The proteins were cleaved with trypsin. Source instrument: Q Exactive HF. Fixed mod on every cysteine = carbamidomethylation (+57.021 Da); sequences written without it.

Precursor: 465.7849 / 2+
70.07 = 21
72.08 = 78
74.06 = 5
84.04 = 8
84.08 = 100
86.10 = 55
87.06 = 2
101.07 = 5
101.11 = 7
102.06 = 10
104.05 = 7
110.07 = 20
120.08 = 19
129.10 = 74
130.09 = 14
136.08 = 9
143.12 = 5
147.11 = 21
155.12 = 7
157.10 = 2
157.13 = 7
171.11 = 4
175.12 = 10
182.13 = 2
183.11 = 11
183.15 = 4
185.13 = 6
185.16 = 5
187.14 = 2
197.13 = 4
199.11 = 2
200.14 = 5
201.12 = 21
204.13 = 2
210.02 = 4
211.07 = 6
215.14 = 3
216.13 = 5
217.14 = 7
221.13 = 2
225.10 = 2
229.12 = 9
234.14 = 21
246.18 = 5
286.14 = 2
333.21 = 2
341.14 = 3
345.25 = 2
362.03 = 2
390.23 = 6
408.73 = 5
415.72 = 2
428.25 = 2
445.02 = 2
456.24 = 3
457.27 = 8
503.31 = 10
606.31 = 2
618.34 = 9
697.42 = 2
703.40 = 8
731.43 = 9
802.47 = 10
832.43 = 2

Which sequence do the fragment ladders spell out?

The precursor at m/z 465.7849 with charge 2+ has a neutral mass of 929.555 Da.

The y series goes from the C-terminus, and its starting value is water plus a proton (19.018):
y1 147.11: +128.09 = K
y2 234.14: +87.03 = S
y3 333.21: +99.07 = V
y4 390.23: +57.02 = G
y5 503.31: +113.08 = L/I
y6 618.34: +115.03 = D
y7 731.43: +113.09 = L/I
y8 802.47: +71.04 = A
What is left from the last y ion to MH+: 128.09 = K

Take a proton (1.007) as the start and read the b series from the N-terminus:
b2 200.14: +199.13 = a gap, perhaps A + K
b4 428.25: +228.11 = a gap, perhaps D + L/I, or E + V, or M + P
b ion 697.42: +269.17 = a gap, perhaps L/I + R
Subtract the last b ion from the whole peptide (MH+, less water): 215.13 = a gap, perhaps K + S

The peptide assignment is KAIDLGVSK, for which the calculated mass is 929.555 Da. The ladders do not distinguish L from I.

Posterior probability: 0.99
Assignments:
ion	m/z
V immonium	72.08
K-NH3 immonium	84.08
L/I immonium	86.10
a1	101.11
y1-H2O	129.10
y1-NH3	130.09
y1	147.11
b2-H2O	182.13
b2-NH3	183.11
b2	200.14
y2-H2O	216.13
y2	234.14
internal-DLG	286.14
y3	333.21
y4	390.23
b4	428.25
precursor-NH3 2+	457.27
y5	503.31
y6	618.34
b7	697.42
y7	731.43
y8	802.47